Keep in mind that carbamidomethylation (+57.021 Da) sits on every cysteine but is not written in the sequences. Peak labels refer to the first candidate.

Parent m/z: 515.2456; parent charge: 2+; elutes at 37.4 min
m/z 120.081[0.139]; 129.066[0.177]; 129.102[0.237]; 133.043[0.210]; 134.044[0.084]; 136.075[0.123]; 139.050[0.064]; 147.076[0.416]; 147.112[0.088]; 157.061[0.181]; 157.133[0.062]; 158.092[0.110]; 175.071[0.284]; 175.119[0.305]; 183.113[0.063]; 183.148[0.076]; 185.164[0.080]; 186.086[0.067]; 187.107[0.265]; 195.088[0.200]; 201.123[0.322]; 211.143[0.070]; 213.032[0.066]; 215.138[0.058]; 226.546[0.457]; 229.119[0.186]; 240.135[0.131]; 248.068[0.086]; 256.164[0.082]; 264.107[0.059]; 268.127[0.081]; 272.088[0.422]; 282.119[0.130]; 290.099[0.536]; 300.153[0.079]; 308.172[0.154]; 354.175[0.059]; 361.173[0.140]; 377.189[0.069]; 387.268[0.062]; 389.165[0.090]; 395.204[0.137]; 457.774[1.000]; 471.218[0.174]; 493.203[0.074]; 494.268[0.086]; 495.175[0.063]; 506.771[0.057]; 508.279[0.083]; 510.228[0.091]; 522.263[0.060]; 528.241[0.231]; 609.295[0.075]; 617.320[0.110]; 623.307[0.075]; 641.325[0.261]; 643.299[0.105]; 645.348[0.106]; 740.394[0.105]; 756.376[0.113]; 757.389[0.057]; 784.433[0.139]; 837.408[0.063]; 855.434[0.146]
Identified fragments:
y(1) 134.044
a(2) 147.076
b(2)-H2O 157.061
b(2) 175.071
y(2)-H2O 229.119
int(GHS-H2O) 264.107
b(3)-H2O 272.088
int(GHS) 282.119
b(3) 290.099
int(IGH) 308.172
a(4) 361.173
b(4) 389.165
int(IGHS) 395.204
y(4) 471.218
y(5)-H2O 510.228
y(5) 528.241
y(6) 641.325
y(7) 740.394
y(8)-H2O 837.408
Best match: SSDVIGHSLD [0.99]
Mods: none | Mass error: -0.8 ppm | Intensity explained: 38% | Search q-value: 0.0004 | Protein: Isoleucine--tRNA ligase (ileS, A0ABX5QSI5) | Position in protein: 813-822 | Organism: Fervidobacterium changbaicum | Precursor neutral mass: 1028.477 Da | Residues whose order the peaks leave open: H7-L9

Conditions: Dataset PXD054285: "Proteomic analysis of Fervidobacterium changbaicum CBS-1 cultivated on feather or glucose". Species of origin: Fervidobacterium changbaicum. Conditions of this sample: strain: CBS-1; genome: CP026721. Proteins were digested with trypsin. Mass spectrometer used: Orbitrap Exploris 480.